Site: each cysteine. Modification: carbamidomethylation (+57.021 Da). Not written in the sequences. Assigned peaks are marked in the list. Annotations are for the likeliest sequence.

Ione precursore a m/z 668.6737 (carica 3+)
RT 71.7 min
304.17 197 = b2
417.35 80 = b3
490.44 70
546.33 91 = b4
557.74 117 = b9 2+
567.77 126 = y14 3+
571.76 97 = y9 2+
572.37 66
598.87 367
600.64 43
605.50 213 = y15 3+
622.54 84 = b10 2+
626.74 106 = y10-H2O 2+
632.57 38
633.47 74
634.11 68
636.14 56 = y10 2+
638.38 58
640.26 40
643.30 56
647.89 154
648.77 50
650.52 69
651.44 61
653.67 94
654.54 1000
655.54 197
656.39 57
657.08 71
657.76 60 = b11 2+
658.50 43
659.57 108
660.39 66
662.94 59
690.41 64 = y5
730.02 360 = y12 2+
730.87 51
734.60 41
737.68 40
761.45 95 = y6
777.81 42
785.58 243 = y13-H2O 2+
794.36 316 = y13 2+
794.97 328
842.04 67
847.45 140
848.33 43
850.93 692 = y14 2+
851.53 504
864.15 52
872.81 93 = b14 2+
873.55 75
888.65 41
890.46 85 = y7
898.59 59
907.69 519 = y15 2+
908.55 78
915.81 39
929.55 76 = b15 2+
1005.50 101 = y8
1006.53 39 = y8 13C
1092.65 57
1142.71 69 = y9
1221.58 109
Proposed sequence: [Carbamyl]-FLLEMGKHDEAWMILK (0.80)

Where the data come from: Sample source (organism): Mus musculus. Digest: trypsin. Precursors were fragmented using CID; instrument: Orbitrap Fusion ETD. MS2 resolution: low (0.5 m/z tolerance).